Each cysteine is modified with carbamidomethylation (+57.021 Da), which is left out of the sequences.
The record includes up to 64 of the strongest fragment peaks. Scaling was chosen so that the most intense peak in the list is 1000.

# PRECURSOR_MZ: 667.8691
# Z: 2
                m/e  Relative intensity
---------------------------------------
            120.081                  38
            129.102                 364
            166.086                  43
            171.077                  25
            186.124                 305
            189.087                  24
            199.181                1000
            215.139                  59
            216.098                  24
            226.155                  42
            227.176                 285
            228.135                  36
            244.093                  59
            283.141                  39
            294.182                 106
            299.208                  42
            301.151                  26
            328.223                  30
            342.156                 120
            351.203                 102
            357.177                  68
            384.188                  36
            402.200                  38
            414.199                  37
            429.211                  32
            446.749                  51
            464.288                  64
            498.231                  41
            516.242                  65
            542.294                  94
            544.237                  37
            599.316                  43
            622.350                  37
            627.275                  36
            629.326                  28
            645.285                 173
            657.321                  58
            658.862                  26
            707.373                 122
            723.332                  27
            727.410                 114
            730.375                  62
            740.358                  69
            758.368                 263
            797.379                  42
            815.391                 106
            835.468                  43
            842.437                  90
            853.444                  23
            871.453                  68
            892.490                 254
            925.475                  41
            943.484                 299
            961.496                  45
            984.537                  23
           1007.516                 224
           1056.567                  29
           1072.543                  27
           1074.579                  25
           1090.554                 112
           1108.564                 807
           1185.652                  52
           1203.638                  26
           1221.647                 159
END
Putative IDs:
1. IITDGKNELGKF - 0.99
PTMs: none
Chemical formula: C60H99N15O19
Theoretical neutral mass: 1333.7242 Da
Precursor error: -0.4 ppm
Cleavages seen: 10 of 11
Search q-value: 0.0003
Protein's organism: Caenorhabditis elegans
Precursor neutral mass: 1333.724 Da
Order not shown by the fragments: N7-E8
Identified fragments: 166.086 y1; 294.182 y2; 351.203 y3; 464.288 y4; 707.373 y6; 835.468 y7; 892.490 y8; 446.749 y8(2+); 1007.516 y9; 1108.564 y10; 1221.647 y11; 227.176 b2; 328.223 b3; 871.453 b8; 984.537 b9; 1090.554 y10-H2O; 1203.638 y11-H2O; 853.444 b8-H2O; 199.181 a2; 658.862 p-H2O(2+); 186.124 int. GK; 215.139 int. IT; 216.098 int. NE-CO; 244.093 int. NE; 299.208 int. LGK; 301.151 int. DGK; 357.177 int. NEL; 402.200 int. TDGK; 414.199 int. NELG; 429.211 int. GKNE; 120.081 immonium F

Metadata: The origin of the sample is Caenorhabditis elegans. Sample conditions: strain: syp-4::ha(ie29); gfp::cosa-1(meIs8); genotype: HA-tagged SYP-4, GFP-tagged COSA-1; material: meiotic nuclei from germline; time: young adult (48 hours after L1); medium: peptone-enriched nematode growth medium with E. coli OP50; treatment: bait: anti-HA antibody (SYP-4::HA); extract: anti-HA immunoprecipitation, in-gel digestion. Enzymatic digestion was performed using chymotrypsin.